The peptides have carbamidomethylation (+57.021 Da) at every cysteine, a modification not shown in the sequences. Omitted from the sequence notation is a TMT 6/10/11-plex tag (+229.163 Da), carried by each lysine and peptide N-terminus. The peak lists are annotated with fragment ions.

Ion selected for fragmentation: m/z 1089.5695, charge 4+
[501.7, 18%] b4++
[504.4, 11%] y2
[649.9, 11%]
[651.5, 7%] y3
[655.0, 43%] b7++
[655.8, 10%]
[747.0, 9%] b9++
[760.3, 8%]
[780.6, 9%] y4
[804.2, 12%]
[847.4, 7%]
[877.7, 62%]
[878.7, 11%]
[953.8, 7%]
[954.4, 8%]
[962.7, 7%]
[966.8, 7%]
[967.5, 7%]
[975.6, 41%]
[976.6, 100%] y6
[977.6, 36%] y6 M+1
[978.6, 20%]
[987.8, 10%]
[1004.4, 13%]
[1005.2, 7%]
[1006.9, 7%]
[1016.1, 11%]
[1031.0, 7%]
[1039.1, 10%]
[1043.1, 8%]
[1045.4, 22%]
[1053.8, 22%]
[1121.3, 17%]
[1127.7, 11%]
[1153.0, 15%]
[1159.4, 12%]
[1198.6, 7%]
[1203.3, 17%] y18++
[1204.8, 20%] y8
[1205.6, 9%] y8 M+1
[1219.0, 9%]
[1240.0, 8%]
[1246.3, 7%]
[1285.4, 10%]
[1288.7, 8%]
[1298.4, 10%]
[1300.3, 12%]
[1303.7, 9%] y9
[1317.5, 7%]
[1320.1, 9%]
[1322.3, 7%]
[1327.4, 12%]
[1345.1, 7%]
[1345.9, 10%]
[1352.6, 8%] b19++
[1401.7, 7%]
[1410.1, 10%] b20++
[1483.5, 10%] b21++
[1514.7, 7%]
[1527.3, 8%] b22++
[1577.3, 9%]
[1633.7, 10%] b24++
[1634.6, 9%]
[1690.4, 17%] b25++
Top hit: KNNWPPLPSN[Deamidated]FPVGPCFYQDFSVDIPVEFQK (speculative, 25%) / KN[Deamidated]NWPPLPSNFPVGPCFYQDFSVDIPVEFQK (speculative, 20%) / KNN[Deamidated]WPPLPSNFPVGPCFYQDFSVDIPVEFQK (speculative, 20%) / KNNWPPLPSNFPVGPCFYQ[Deamidated]DFSVDIPVEFQK (speculative, 20%)
Localization is not certain.
Protein match: Secretory carrier-associated membrane protein 1 (SCAMP1, O15126)
Neutral mass: 4354.249 Da

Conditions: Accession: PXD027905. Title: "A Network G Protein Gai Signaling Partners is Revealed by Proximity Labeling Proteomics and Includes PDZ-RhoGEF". Taxonomy: Homo sapiens. Cleaved with trypsin. Fragment spectra were generated by CID and measured on Orbitrap Fusion. Low-resolution MS/MS; allow 0.5 m/z on fragment masses.